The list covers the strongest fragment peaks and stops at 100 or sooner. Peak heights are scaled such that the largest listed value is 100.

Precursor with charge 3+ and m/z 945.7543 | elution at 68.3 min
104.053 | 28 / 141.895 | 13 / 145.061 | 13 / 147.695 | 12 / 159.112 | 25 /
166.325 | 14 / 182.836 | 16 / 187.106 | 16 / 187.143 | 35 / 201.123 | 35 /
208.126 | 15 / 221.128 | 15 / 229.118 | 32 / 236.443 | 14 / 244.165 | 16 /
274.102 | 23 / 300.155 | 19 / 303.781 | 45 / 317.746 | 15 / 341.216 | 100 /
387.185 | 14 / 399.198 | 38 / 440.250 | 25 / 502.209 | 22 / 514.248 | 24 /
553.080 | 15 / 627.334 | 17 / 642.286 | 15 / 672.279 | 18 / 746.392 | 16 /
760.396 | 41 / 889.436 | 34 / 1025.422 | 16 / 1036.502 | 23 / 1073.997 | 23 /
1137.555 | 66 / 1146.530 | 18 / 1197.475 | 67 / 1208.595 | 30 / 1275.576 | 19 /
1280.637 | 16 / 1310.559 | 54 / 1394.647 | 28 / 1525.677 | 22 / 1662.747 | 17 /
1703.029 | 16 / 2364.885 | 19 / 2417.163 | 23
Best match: SVDC(+57.02)THPVEDGIMDAATFETFLHDK
ID confidence: 90%
Mods: carbamidomethylation on C4
Molecular formula: C122H183N31O43S2
Precursor mass error: -4.1 ppm
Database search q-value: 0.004
Order taken from the database: S1-V2, D3-E9, D10-G11, D14-A15, T20-L22, H23-K25
Fragment matches: [(399.198, "y3"), (760.396, "y6"), (889.436, "y7"), (1036.502, "y8"), (1137.555, "y9"), (1208.595, "y10"), (1394.647, "y12"), (1525.677, "y13"), (187.106, "b2"), (1025.422, "b9"), (1197.475, "b11"), (1310.559, "b12"), (159.112, "a2"), (104.053, "imm(M)")]

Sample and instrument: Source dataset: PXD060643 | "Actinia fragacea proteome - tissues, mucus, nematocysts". Taxon: Actinia fragacea. Conditions of this sample: extract: SDT buffer protein extract, trypsin digest. Digested with trypsin. Recorded with HCD fragmentation (instrument: Q Exactive HF).